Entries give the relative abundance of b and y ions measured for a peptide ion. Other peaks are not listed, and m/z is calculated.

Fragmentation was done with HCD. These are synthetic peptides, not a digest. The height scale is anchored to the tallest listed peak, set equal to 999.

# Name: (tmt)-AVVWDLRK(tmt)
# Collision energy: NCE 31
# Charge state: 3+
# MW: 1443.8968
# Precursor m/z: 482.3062
> {301.207, 20} b1
> {323.234, 999} y3++
> {376.276, 40} y1
> {400.276, 50} b2
> {499.344, 70} b3
> {572.856, 10} y7++
> {685.423, 20} b4
> {800.450, 420} b5

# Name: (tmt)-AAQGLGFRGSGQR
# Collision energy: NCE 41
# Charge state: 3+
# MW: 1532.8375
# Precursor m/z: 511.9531
> {175.119, 929} y1
> {301.207, 290} b1
> {303.178, 30} y2
> {330.680, 20} y6++
> {360.199, 60} y3
> {372.244, 330} b2
> {404.215, 40} y7++
> {432.725, 50} y8++
> {447.231, 80} y4
> {489.267, 20} y9++
> {500.303, 330} b3
> {504.252, 549} y5
> {515.803, 80} b8++
> {517.778, 110} y10++
> {544.314, 20} b9++
> {557.324, 999} b4
> {581.807, 80} y11++
> {587.830, 40} b10++
> {616.341, 170} b11++
> {617.326, 210} y12++
> {660.354, 50} y6
> {670.409, 170} b5
> {680.370, 280} b12++
> {727.430, 300} b6
> {864.443, 30} y8
> {874.498, 60} b7

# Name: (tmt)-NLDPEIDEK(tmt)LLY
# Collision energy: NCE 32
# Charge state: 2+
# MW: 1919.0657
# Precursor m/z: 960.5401
> {344.213, 130} b1
> {457.297, 100} b2
> {572.324, 999} b3
> {756.919, 170} b9++
> {765.507, 60} y4
> {798.419, 50} b5
> {813.461, 210} b10++
> {870.003, 210} b11++
> {894.550, 120} y5
> {911.504, 30} b6
> {1009.577, 40} y6
> {1026.531, 80} b7
> {1122.661, 30} y7
> {1155.573, 20} b8
> {1348.756, 340} y9
> {1463.783, 40} y10
> {1576.867, 20} y11

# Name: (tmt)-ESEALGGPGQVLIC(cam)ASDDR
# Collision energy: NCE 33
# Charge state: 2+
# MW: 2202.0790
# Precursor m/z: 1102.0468
> {175.119, 636} y1
> {290.146, 999} y2
> {359.213, 363} b1
> {446.245, 182} b2
> {492.205, 91} y4
> {563.242, 182} y5
> {575.287, 545} b3
> {646.325, 818} b4
> {723.273, 363} y6
> {759.409, 818} b5
> {816.430, 454} b6
> {836.357, 182} y7
> {873.452, 454} b7
> {949.441, 182} y8
> {1155.584, 182} b10
> {1254.653, 182} b11
> {1330.642, 182} y12
> {1367.737, 182} b12
> {1387.663, 182} y13
> {1444.685, 363} y14
> {1480.821, 91} b13

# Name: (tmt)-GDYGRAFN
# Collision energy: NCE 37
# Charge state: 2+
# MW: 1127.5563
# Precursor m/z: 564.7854
> {133.061, 120} y1
> {280.129, 40} y2
> {287.192, 30} b1
> {351.166, 10} y3
> {389.706, 250} b5++
> {402.219, 380} b2
> {425.224, 60} b6++
> {498.759, 100} b7++
> {507.267, 50} y4
> {564.289, 30} y5
> {565.282, 999} b3
> {622.303, 90} b4
> {727.352, 160} y6

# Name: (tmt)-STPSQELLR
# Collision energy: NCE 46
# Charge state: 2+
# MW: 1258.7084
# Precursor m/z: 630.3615
> {175.119, 999} y1
> {288.203, 160} y2
> {317.202, 330} b1
> {401.287, 190} y3
> {418.250, 539} b2
> {530.330, 60} y4
> {602.335, 230} b4
> {658.388, 40} y5
> {730.393, 250} b5
> {745.420, 60} y6
> {842.473, 180} y7
> {859.436, 270} b6
> {943.521, 30} y8
> {972.520, 30} b7

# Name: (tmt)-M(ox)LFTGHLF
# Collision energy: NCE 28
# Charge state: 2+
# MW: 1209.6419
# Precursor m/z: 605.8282
> {279.170, 90} y2
> {377.206, 10} b1
> {416.229, 30} y3
> {466.747, 999} b6++
> {473.251, 20} y4
> {490.290, 10} b2
> {523.289, 400} b7++
> {637.358, 30} b3
> {738.406, 60} b4
> {795.427, 330} b5
> {932.486, 140} b6